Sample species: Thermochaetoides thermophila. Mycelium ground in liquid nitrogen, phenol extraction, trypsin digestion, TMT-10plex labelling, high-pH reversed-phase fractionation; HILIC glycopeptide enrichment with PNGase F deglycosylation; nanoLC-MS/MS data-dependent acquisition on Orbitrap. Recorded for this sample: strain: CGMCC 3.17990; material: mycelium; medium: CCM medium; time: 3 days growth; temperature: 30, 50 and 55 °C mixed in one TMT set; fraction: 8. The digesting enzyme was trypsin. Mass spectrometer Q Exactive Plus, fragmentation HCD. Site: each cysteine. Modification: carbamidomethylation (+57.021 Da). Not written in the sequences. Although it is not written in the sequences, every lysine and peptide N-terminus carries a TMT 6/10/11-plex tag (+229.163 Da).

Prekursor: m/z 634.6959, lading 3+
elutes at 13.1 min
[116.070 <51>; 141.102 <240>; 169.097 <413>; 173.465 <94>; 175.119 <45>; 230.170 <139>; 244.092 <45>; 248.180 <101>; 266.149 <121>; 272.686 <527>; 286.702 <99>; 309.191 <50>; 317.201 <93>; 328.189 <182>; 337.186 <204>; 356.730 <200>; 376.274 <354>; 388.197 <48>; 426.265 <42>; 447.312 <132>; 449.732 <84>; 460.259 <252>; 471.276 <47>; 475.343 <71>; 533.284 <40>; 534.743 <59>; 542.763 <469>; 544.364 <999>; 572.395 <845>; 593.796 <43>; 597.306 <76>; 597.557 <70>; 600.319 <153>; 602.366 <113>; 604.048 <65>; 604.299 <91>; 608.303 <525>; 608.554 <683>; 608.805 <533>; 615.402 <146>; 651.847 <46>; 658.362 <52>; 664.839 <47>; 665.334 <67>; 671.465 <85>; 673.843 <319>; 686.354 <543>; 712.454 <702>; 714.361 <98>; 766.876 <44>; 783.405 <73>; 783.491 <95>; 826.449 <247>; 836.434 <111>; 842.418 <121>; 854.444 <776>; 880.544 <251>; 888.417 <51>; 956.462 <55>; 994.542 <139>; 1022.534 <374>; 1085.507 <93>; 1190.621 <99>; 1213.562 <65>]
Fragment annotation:
* 376.274 = y1 +K
* 447.312 = y2 +A
* 544.364 = y3 +P
* 272.686 = y3++
* 615.402 = y4 +A
* 712.454 = y5 +P
* 356.730 = y5++
* 783.491 = y6 +A
* 880.544 = y7 +P
* 460.259 = b2 +TE
* 686.354 = b4 +PE
* 783.405 = b5 +P
* 854.444 = b6 +A
* 1022.534 = b8 +PA
* 1190.621 = b10 +PA
* 836.434 = b6-H2O
* 658.362 = a4
* 826.449 = a6
* 994.542 = a8
* 141.102 = int(PA-CO)
* 169.097 = int(PA)
* 266.149 = int(PAP)
* 337.186 = int(PAPA)
* 230.170 = whole tag
Possible sequences: {"TEPEPAPAPAPAPAK": "99%"}
Modifications: only the fixed ones | Molecular formula: C81[13C]8H142N18[15N]2O25 | Calculated mass: 1901.0664 Da | Cleavages seen: 11 of 14 | Taxon: Chaetomium thermophilum | Precursor neutral mass: 1901.066 Da | Residues the ladder does not order: T1-E2, P3-E4, P7-A8